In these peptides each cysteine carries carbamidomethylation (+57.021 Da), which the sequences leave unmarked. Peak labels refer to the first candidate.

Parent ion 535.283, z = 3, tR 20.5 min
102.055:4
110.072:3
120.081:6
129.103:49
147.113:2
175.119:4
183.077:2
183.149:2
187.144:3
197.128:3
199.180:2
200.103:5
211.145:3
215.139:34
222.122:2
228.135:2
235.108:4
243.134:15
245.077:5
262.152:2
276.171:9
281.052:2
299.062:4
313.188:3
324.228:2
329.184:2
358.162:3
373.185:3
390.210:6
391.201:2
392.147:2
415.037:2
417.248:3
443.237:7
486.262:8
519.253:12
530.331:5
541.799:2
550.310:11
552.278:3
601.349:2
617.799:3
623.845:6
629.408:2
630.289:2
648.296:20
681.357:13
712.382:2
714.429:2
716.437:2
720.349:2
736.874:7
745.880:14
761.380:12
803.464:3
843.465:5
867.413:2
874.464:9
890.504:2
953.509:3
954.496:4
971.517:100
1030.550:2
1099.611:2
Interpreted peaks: y13^2 = 745.880, y6 = 761.380, y7 = 874.464, y13-H2O^2 = 736.874, b8 = 843.465, imm. E = 102.055, y1 = 175.119, y3 = 417.248, y8 = 1030.550, b2 = 228.135, b3 = 329.184
Suggested sequence: INTGGMRLSEQEIR, 90%
Modified residues: none | Monoisotopic mass: 1602.8148 Da | Protein: DUF262 domain-containing protein (FLM02_02800, A0A544PCM9) | Protein's organism: Vibrio cholerae | Residues whose order the peaks leave open: G4-M6, S9-Q11, E12-I13
Apparently also in the isolation window: AQILSQASSSVLAQAK, 3+, precursor 534.63. Ions: y1 = 147.113, b2 = 200.103, b3 = 313.188, y5 = 530.331, y7 = 716.437, y8 = 803.464

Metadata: Sample species: Vibrio cholerae O1 biovar El Tor str. N16961. The digest was prepared with trypsin. Measurements were performed with Orbitrap Fusion Lumos as the instrument.